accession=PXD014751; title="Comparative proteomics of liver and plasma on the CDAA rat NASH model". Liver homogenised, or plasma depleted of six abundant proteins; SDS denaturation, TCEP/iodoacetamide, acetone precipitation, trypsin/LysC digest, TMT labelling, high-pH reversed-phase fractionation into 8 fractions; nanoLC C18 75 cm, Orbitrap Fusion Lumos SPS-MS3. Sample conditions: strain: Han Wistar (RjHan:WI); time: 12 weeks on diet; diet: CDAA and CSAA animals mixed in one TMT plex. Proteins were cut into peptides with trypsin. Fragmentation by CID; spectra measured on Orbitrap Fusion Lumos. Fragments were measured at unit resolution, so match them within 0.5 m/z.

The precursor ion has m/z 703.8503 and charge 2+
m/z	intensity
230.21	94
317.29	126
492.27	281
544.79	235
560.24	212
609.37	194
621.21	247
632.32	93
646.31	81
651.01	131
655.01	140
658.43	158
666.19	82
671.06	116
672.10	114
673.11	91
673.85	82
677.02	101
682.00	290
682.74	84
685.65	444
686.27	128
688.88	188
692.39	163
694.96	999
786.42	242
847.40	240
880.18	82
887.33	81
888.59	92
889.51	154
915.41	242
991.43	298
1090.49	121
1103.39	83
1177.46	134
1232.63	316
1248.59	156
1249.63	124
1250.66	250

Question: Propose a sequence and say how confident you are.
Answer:
* [+229.1629]-SVGSPEESTER (0.99)

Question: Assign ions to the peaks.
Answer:
317.29,b_1
492.27,y_4
560.24,b_4
621.21,y_5
694.96,p-H2O^2
786.42,b_6
847.40,y_7
915.41,b_7
991.43,y_9
1090.49,y_10
1232.63,b_10

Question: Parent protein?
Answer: Nuclear receptor coactivator 7 (Ncoa7, F1LWN1), residues 348 to 358 (shared; other genes: 1).

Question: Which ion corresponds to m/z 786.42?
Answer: m/z 786.42: b_6, the first 6 residues (SVGSPE), charge 1+.